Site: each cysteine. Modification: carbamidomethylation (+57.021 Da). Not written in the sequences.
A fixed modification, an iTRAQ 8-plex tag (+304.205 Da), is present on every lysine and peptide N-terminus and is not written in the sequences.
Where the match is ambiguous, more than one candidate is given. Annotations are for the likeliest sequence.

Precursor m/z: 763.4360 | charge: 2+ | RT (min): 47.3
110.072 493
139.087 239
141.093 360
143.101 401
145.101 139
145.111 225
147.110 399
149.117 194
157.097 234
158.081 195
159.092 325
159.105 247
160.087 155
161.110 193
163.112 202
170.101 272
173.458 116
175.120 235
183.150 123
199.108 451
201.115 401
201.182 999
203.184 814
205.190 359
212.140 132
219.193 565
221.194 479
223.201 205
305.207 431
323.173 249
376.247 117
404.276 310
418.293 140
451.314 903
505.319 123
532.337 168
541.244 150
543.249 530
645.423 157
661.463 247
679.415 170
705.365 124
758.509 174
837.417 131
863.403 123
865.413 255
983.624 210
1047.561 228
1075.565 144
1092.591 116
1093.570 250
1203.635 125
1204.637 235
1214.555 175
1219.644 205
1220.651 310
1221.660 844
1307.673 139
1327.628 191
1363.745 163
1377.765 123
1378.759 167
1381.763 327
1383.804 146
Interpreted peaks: [(159.092, "immonium W"), (404.276, "b1"), (451.314, "y1"), (705.365, "b4"), (1047.561, "y6-H2O"), (1075.565, "b7")]
Rank 1: VGEDAWIK, fair
Observed mass: 1524.857 Da

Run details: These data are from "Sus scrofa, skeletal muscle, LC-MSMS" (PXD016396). The sample was taken from Sus scrofa domesticus. The sample: run type: fraction series; strain: Duroc x Landrace x Large White crossbred; material: longissimus dorsi skeletal muscle; multiplexed diets: control (1.31% lysine), lysine deficiency (0.83% lysine), lysine rescue, pooled reference; fraction: 10. The sample was digested using trypsin. The mass spectrometer used was Orbitrap Fusion, with HCD as the fragmentation method.